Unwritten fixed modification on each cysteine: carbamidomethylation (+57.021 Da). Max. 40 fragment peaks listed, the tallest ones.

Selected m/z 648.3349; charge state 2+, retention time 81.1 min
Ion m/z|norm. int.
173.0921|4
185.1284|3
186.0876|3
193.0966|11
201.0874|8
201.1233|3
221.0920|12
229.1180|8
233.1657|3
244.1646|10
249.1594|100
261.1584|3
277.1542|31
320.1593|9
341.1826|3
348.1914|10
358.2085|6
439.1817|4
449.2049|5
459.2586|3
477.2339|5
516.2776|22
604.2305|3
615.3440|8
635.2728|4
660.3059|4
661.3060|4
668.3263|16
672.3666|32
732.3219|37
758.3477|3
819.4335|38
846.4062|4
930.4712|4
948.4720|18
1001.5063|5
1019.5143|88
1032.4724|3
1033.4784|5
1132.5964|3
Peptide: YIAEFGVGTNPK
Est. probability: 99%
Runners-up: nothing close
Elemental formula: C60H90N14O18 | Precursor mass error: -0.4 ppm | Share of listed intensity explained: 73% | Cleavages seen: 10 of 11 | Source protein: Uncharacterized protein (aq_492, O66782) | Position in protein: 283-294 | Protein's organism: Aquifex aeolicus | Stretches of unproven order: P11-K12
Interpreted peaks: a2 at 249.16; y10 at 1019.51; y8 at 819.43; y7 at 672.37; b2 at 277.15; y5 at 516.28; y9 at 948.47; b3 at 348.19; y2 at 244.16; y6 at 615.34; int(AE) at 201.09; y3 at 358.21; y10-H2O at 1001.51; b4 at 477.23; int(AE-CO) at 173.09; y9-H2O at 930.47; y11 at 1132.60; int(IA) at 185.13; y3-NH3 at 341.18; y4 at 459.26

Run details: Species: Aquifex aeolicus. Recorded for this sample: strain: VF5; material: cells; medium: SME mineral medium with thiosulfate under H2/CO2; time: late exponential phase; extract: total protein extract (5% SDS), S-Trap digestion. For digestion, trypsin was used. Instrument = Q Exactive; fragmentation = HCD.